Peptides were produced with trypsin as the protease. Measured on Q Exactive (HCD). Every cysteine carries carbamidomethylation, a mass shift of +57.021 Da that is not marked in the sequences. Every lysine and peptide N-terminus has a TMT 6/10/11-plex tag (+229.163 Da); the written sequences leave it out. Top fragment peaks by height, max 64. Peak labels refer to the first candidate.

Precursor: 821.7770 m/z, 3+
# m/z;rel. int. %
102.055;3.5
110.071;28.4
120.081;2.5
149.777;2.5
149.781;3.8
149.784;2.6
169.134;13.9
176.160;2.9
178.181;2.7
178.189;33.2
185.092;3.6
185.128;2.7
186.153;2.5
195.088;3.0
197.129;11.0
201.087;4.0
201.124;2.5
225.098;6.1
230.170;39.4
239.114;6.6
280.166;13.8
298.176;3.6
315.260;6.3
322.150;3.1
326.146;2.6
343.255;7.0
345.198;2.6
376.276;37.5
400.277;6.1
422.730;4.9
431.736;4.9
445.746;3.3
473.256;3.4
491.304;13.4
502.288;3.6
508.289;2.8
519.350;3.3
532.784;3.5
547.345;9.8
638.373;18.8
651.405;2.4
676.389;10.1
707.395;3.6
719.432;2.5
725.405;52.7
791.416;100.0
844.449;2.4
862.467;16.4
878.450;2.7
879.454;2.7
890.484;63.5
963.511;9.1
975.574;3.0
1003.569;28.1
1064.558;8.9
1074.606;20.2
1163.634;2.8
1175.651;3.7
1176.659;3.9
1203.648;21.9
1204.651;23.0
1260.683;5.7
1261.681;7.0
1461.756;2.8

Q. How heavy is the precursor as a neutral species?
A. In daltons, 2462.309, from (m/z − 1.00728) × 3.

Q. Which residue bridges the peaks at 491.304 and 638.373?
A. The separation is 147.069, consistent with phenylalanine (F) at residue mass 147.068.

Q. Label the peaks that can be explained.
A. 376.276 -> y1 | 491.304 -> y2 | 638.373 -> y3 | 725.405 -> y4 | 862.467 -> y5 | 431.736 -> y5++ | 963.511 -> y6 | 1064.558 -> y7 | 532.784 -> y7++ | 1163.634 -> y8 | 1260.683 -> y9 | 343.255 -> b1 | 400.277 -> b2 | 547.345 -> b3 | 676.389 -> b4 | 791.416 -> b5 | 890.484 -> b6 | 1003.569 -> b7 | 1074.606 -> b8 | 1203.648 -> b9 | 707.395 -> y4-H2O | 844.449 -> y5-H2O | 422.730 -> y5-H2O++ | 473.256 -> y6-H2O++ | 315.260 -> a1 | 519.350 -> a3 | 975.574 -> a7 | 1175.651 -> a9 | 169.134 -> internal-PV-CO | 185.128 -> internal-IA | 197.129 -> internal-PV | 201.087 -> internal-AE | 201.124 -> internal-VT | 225.098 -> internal-HS | 239.114 -> internal-TH | 280.166 -> internal-PVT-H2O | 298.176 -> internal-PVT | 326.146 -> internal-THS | 102.055 -> imm(E) | 110.071 -> imm(H) | 120.081 -> imm(F) | 230.170 -> whole tag | 1176.659 -> a9 iso1 | 1204.651 -> b9 iso1 | 1261.681 -> y9 iso1

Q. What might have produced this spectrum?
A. LGFEDVIAEPVTTHSFDK 0.99

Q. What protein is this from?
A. Caveolin-2 (CAV2, P51636), residues 51 to 68.